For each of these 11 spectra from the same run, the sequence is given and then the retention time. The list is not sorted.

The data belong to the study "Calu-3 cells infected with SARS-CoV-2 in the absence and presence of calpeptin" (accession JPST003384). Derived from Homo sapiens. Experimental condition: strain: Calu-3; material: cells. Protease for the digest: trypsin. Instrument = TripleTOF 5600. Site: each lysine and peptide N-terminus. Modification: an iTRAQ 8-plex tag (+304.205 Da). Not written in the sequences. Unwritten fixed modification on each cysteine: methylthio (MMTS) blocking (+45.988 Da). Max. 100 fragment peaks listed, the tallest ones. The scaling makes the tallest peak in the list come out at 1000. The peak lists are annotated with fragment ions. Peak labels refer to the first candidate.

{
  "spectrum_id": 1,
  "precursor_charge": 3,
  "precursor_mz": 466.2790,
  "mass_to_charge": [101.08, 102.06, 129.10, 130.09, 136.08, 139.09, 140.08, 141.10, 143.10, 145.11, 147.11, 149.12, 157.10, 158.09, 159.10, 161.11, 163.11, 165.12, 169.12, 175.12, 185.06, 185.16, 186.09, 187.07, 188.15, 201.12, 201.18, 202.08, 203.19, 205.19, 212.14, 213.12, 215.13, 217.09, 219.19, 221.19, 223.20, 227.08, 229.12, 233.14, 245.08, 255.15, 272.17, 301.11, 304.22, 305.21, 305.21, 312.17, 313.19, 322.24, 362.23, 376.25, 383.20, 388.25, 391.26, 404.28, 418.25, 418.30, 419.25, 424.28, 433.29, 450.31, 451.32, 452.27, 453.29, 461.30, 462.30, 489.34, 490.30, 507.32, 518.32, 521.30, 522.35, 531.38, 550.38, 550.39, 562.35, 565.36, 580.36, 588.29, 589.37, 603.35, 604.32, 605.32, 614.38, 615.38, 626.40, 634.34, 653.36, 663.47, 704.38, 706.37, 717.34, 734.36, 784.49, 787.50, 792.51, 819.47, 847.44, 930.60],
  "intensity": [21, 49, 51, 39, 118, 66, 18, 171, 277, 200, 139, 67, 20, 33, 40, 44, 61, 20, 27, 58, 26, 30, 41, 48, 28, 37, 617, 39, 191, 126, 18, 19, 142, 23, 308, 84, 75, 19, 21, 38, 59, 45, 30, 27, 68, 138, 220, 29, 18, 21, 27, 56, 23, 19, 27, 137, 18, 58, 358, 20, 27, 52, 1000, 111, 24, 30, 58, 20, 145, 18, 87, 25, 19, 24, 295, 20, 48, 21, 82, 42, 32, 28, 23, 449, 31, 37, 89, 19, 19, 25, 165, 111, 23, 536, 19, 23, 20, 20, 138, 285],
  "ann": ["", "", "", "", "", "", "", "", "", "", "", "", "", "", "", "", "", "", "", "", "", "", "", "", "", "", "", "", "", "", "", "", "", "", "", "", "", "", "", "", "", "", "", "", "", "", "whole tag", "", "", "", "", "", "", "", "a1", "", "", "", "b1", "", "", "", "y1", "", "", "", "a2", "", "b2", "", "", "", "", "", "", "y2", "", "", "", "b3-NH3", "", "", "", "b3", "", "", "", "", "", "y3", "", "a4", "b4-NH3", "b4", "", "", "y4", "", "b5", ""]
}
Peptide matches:
#1 NADELVK (high)
Elution time: 31.4 minutes

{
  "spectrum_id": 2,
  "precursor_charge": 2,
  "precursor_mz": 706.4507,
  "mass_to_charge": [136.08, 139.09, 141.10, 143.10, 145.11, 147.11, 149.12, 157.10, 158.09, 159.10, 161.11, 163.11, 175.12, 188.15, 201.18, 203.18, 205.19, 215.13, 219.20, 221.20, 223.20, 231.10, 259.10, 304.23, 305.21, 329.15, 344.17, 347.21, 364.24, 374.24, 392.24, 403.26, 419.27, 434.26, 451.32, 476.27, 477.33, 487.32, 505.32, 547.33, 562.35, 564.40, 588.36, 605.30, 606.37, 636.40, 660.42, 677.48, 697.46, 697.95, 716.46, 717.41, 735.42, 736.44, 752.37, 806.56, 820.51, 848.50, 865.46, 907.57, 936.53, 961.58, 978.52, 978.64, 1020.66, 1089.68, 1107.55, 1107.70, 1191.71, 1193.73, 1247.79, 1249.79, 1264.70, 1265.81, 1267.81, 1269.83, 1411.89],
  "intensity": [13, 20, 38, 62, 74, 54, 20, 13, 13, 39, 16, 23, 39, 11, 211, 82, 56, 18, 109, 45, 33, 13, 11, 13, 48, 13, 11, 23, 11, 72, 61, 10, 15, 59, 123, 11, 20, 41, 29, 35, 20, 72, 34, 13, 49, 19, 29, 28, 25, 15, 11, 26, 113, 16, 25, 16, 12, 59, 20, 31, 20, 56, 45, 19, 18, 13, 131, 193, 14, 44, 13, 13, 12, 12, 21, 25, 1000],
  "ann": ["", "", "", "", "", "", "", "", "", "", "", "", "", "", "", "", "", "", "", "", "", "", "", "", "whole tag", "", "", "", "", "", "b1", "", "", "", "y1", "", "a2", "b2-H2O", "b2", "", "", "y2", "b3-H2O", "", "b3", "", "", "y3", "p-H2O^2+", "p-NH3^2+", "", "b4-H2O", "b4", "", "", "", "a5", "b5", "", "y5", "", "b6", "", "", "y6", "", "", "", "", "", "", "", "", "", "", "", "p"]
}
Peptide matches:
#1 SLTEILK (high)
Elution time: 44.0 minutes

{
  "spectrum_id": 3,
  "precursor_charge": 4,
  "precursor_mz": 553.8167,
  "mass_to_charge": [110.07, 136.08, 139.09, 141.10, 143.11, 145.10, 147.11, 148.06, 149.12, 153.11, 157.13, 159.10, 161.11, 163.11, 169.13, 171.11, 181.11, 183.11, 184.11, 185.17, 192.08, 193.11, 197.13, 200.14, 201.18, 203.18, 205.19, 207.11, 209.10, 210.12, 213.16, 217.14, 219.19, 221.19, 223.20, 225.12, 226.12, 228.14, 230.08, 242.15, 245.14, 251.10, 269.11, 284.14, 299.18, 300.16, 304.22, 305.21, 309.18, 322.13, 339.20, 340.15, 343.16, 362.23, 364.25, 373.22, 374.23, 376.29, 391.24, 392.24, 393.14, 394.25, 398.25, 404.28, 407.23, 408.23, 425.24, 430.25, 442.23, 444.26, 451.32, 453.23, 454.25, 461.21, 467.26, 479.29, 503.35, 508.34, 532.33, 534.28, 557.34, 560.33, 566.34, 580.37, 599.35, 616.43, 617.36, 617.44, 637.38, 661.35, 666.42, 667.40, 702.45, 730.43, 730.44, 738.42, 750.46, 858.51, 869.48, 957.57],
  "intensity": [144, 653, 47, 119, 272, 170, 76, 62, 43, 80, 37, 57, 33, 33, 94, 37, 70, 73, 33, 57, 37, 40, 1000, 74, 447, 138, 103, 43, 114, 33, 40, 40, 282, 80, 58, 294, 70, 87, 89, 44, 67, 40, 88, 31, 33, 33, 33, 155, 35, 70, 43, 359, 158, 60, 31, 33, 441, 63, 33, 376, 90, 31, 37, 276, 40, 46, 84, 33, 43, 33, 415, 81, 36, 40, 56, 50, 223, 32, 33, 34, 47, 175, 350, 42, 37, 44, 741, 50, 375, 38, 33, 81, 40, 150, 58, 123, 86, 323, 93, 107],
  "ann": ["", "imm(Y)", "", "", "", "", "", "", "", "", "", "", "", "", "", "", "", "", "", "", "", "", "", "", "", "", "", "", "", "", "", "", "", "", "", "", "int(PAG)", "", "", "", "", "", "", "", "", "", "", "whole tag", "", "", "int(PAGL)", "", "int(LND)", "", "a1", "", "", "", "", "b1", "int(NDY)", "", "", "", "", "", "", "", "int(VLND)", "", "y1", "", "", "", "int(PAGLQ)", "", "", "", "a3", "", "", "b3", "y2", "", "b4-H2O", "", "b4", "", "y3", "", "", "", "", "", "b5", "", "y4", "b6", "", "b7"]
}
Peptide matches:
#1 SPAGLQVLNDYLADK (high)
Elution time: 55.0 minutes

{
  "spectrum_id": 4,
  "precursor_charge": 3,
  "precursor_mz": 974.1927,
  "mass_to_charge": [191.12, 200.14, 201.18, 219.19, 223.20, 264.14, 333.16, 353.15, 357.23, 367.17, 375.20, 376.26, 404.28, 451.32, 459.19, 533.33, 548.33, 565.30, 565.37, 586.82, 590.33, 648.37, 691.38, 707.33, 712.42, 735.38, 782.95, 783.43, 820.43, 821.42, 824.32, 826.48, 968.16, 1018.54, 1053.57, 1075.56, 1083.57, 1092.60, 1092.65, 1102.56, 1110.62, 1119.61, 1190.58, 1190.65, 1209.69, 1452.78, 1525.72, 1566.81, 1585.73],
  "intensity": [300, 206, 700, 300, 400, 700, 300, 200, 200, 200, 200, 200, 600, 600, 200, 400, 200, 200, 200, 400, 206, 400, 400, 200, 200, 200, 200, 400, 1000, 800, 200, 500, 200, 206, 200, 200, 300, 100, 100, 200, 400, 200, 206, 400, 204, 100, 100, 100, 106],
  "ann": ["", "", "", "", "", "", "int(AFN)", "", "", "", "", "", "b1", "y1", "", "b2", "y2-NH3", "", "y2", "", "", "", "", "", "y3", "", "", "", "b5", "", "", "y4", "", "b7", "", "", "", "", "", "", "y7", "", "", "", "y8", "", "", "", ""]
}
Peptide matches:
#1 VEGTEPTTAFNLFVGNLNFNK (high)
Elution time: 62.2 minutes

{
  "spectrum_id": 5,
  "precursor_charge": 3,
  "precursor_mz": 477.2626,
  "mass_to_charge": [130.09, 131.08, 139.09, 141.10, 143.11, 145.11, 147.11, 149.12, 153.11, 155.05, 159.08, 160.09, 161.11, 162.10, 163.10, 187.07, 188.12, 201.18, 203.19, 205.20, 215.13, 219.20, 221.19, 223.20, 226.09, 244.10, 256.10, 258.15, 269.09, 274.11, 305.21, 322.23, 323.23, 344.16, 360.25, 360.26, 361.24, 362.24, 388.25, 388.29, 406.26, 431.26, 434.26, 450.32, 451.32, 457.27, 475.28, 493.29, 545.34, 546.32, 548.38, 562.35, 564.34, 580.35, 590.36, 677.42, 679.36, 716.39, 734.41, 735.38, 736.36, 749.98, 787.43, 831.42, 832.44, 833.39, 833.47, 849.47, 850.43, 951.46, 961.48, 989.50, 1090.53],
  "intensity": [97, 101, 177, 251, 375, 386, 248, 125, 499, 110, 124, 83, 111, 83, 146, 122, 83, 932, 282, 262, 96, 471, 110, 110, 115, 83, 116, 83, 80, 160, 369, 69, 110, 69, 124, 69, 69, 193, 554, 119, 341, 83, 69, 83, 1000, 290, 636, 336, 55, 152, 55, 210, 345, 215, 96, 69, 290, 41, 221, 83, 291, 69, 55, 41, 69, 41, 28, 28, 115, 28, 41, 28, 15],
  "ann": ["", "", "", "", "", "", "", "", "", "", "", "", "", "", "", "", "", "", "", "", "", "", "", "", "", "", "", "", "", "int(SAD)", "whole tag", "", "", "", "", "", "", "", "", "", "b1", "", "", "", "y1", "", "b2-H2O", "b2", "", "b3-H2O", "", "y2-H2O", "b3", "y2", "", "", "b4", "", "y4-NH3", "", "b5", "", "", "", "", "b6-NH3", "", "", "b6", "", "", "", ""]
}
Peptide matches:
#1 TSADGNEK (high)
Elution time: 21.0 minutes

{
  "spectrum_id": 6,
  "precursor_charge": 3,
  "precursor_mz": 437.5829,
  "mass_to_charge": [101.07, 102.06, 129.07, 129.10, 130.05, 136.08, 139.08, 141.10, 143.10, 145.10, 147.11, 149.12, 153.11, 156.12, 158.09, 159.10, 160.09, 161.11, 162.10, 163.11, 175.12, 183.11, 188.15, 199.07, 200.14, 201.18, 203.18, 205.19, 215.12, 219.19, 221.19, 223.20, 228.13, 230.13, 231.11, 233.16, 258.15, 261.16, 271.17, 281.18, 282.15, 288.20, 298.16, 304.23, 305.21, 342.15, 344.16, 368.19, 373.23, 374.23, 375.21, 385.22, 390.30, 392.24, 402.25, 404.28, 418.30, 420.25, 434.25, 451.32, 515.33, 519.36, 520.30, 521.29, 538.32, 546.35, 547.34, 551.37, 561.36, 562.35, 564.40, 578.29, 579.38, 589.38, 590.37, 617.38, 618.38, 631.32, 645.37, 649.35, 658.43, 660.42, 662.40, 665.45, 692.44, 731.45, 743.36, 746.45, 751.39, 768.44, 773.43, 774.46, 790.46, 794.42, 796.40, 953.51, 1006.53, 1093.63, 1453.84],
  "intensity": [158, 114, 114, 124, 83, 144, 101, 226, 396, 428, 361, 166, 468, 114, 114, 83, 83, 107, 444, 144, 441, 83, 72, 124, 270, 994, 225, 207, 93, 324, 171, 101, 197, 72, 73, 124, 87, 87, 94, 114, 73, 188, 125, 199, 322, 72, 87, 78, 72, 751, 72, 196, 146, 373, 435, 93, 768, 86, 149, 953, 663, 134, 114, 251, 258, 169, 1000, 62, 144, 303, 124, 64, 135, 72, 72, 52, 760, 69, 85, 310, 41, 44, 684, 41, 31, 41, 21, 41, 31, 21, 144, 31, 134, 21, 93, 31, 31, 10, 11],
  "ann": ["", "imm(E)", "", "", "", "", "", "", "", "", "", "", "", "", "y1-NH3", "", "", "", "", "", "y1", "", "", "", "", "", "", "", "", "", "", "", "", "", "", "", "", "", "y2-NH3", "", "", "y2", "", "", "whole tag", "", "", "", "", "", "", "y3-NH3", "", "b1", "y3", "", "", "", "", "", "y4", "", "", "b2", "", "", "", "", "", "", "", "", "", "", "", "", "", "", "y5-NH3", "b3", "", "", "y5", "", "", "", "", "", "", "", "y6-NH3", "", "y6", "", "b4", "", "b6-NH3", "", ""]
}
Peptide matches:
#1 SEQFINLR (high)
Elution time: 39.3 minutes

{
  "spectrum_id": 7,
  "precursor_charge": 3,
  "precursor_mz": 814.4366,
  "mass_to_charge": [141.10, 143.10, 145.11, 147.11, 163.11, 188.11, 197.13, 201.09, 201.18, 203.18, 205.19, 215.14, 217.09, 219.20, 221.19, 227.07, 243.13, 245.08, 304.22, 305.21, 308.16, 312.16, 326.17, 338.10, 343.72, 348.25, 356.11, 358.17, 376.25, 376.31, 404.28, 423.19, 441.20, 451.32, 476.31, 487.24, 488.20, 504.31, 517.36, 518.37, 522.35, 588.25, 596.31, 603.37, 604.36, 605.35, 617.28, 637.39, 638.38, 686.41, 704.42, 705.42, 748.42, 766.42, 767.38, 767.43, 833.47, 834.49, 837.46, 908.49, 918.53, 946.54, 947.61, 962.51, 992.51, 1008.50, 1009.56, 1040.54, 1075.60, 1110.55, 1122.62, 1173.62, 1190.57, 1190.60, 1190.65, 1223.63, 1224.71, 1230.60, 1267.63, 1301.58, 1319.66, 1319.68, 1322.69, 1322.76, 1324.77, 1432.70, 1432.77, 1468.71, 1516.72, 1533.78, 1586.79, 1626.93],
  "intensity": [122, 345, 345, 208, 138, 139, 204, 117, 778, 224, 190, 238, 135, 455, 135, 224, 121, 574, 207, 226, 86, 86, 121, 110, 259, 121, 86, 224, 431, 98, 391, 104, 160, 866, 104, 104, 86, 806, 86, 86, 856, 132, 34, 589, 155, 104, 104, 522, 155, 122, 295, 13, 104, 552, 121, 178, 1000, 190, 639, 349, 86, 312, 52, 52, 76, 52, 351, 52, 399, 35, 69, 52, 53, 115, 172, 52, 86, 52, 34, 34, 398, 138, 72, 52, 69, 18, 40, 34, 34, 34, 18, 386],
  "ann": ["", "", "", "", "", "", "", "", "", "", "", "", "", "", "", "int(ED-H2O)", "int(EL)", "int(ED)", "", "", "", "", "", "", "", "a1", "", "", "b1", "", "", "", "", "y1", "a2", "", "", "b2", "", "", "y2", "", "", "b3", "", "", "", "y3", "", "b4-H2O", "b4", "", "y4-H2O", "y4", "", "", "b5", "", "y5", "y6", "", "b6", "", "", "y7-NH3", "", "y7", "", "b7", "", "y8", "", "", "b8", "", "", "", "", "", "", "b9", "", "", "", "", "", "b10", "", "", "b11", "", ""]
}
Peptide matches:
#1 AQVTELEDELTAAEDAK (high)
Elution time: 54.4 minutes

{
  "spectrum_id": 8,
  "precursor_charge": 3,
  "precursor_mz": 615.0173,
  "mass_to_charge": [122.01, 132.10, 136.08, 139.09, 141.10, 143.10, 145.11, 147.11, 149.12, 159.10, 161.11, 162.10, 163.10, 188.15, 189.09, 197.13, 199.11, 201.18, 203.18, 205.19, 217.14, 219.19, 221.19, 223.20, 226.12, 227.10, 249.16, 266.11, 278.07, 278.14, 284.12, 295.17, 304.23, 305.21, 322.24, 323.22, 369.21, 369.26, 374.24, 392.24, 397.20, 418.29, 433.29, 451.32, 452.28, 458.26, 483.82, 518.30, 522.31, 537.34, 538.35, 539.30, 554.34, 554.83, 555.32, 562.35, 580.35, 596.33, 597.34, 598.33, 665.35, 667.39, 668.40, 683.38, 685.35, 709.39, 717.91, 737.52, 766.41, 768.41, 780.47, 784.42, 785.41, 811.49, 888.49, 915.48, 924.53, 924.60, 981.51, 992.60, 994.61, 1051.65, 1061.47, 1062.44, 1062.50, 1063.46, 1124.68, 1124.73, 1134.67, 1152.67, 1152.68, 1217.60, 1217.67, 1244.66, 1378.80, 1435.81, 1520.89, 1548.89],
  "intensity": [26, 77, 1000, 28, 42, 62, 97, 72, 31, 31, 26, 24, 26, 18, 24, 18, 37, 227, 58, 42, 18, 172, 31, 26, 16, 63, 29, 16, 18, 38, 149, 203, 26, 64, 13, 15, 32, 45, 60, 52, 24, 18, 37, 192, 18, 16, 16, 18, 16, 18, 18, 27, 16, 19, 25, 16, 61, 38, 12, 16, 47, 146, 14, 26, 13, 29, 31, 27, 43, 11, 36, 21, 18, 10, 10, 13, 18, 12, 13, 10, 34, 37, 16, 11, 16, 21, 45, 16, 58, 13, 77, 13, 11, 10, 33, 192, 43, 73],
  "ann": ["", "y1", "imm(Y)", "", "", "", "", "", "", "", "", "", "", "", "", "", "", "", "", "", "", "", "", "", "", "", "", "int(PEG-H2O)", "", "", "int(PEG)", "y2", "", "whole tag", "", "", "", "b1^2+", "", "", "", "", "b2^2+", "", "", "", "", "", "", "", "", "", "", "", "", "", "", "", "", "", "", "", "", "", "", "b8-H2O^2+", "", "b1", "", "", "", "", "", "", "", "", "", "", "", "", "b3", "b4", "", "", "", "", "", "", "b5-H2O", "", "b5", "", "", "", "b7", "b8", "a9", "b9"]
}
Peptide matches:
#1 KQEGTPEGLYL (high)
Elution time: 41.4 minutes

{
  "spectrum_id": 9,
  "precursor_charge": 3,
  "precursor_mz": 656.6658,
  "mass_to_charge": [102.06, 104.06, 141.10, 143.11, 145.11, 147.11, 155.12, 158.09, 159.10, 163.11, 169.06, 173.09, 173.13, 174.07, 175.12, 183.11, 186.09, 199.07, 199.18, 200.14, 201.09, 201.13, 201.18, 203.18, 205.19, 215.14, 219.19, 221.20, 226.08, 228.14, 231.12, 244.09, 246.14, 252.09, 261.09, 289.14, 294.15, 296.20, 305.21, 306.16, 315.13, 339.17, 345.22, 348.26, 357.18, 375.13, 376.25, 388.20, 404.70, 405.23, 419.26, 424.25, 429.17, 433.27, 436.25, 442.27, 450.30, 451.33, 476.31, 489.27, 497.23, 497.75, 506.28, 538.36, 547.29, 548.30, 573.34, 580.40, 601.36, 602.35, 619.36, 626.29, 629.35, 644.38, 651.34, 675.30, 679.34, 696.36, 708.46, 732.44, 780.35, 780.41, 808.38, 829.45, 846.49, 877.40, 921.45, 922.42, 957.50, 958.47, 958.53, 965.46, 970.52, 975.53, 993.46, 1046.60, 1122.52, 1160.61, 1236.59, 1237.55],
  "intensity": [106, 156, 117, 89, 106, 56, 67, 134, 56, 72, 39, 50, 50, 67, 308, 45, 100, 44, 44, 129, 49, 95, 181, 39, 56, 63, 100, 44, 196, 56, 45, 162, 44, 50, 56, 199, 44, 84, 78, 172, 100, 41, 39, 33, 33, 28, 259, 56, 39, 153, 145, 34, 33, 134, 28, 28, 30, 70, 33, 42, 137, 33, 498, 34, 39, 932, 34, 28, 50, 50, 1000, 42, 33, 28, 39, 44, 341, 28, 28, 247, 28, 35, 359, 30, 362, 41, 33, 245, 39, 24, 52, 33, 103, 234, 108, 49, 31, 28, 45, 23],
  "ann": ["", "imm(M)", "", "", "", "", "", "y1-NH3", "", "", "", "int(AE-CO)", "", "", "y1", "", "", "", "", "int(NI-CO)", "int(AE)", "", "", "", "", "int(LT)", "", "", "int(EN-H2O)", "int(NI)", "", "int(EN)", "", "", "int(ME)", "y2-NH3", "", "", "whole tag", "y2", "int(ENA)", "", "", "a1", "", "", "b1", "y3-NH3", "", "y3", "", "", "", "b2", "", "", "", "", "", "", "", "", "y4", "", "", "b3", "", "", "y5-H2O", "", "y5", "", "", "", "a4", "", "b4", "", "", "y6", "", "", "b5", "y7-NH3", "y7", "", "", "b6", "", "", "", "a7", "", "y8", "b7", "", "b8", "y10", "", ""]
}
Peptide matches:
#1 AGDMENAENILTVMR (high)
Elution time: 52.3 minutes

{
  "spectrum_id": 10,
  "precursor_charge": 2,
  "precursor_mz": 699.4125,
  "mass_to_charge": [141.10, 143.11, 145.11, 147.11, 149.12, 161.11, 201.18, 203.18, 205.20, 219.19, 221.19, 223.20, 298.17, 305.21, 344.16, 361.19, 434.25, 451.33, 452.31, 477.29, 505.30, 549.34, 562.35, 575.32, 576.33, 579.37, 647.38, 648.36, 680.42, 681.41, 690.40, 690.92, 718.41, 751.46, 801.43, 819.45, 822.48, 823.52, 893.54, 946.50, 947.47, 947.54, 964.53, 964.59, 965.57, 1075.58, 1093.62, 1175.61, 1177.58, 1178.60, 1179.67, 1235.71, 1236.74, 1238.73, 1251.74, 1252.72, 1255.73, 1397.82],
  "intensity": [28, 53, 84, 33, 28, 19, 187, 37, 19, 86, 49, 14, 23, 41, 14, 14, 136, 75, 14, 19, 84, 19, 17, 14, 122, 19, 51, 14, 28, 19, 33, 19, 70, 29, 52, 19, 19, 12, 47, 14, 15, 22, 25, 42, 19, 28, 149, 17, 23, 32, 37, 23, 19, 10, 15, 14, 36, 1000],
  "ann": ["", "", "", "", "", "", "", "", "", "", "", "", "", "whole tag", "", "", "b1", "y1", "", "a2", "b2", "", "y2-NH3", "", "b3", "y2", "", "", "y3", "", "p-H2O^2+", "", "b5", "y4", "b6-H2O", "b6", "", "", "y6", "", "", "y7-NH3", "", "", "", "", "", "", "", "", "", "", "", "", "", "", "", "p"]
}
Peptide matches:
#1 EAAAATQK (high)
Elution time: 25.1 minutes

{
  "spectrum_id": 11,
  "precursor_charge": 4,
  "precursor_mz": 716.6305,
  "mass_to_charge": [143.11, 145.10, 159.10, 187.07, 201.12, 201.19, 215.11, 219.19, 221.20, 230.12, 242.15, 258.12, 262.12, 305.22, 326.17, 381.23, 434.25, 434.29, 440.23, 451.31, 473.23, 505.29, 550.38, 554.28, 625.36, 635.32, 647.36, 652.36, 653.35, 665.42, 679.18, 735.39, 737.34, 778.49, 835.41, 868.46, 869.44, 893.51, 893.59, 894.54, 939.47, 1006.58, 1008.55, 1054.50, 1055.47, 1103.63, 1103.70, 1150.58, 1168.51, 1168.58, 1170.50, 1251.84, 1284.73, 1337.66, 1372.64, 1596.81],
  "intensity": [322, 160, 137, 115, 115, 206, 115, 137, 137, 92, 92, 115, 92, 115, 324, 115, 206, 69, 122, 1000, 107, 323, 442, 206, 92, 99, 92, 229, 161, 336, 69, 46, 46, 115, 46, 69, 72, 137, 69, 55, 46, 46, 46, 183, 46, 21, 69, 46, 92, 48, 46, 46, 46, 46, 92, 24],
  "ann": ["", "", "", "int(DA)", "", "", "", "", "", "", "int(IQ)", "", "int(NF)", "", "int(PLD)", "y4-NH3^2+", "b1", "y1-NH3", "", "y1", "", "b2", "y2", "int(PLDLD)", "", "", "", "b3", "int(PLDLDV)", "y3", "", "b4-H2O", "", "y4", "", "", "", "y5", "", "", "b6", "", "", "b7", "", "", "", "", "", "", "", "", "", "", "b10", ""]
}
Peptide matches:
#1 EAFTDADNFGIQFPLDLDVK (high)
Elution time: 62.5 minutes